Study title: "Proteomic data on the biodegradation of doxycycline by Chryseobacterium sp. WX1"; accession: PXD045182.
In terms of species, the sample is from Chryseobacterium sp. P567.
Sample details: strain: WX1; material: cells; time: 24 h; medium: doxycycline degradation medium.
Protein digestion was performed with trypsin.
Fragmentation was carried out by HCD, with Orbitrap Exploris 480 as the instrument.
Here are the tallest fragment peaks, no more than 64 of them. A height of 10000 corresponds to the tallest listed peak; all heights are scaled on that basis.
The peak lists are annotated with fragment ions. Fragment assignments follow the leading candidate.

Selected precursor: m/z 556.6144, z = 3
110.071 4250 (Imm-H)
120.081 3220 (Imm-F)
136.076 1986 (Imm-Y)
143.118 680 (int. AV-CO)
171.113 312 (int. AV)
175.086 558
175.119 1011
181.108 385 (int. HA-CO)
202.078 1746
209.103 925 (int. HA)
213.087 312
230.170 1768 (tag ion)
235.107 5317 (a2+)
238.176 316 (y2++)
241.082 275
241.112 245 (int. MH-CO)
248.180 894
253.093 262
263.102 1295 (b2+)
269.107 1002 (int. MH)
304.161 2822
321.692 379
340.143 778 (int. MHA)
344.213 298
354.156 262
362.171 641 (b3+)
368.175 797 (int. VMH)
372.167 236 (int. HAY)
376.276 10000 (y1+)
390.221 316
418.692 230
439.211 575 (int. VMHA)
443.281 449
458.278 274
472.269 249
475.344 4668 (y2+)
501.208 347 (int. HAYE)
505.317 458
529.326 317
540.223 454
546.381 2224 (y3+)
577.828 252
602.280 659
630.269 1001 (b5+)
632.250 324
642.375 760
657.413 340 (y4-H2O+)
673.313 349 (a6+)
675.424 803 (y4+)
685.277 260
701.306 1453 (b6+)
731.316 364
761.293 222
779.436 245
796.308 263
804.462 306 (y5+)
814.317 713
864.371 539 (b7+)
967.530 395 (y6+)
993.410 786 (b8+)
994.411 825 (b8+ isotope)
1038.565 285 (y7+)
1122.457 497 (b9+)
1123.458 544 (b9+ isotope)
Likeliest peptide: DFVMHAYEEAVK(+229.16)
Confidence: very high
Elemental formula: C73[13C]4H115N16[15N]O22S
Matched intensity: 76%
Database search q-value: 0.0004
Measured neutral mass: 1666.821 Da
Stretches of unproven order: D1-F2, M4-H5